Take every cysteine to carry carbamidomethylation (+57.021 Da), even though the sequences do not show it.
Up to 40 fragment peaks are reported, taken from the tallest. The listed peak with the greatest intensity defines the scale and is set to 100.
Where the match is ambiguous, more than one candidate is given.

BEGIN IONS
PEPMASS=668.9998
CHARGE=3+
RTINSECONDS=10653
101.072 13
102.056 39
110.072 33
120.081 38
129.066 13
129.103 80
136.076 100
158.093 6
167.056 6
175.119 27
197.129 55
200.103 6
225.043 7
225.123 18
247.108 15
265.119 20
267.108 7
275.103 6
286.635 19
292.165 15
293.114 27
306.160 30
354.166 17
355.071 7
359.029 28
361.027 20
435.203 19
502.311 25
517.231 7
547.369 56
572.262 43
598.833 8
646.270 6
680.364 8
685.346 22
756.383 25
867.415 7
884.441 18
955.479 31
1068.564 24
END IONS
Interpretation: (pyro)-QIEYEYKLAQALHEMR
Assignment confidence: almost certain
Mods: cyclisation to pyroglutamate on the N-terminus; Formula: C90H137N23O27S; Calculated monoisotopic mass: 2003.9775 Da; Matched intensity: 69%; Cleavages seen: 14 of 15; Protein: Lamin-B1 (LMNB1, P20700); Location: 235-250; Taxon: Homo sapiens; Order taken from the database: Q1-I2
Matched peaks: 101.072 imm. Q, 102.056 imm. E, 110.072 imm. H, 136.076 imm. Y, 158.093 y1-NH3, 175.119 y1, 197.129 a2, 200.103 internal AQ, 225.123 b2, 265.119 internal EY-CO, 267.108 internal HE, 275.103 internal EY-H2O, 286.635 y4^2, 292.165 internal YK, 293.114 internal EY, 306.160 y2, 354.166 b3, 435.203 y3, 517.231 b4, 572.262 y4, 598.833 y10^2, 646.270 b5, 680.364 y11^2, 685.346 y5, 756.383 y6, 867.415 y7-NH3, 884.441 y7, 955.479 y8, 1068.564 y9

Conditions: Source species: Homo sapiens. Conditions of this sample: material: peripheral blood mononuclear cells; treatment: inflammatory stimulation plus dexamethasone; extract: nuclear proteins; method: Q Exactive LC-MS/MS. Protein cleavage by trypsin. The experiment used HCD for fragmentation.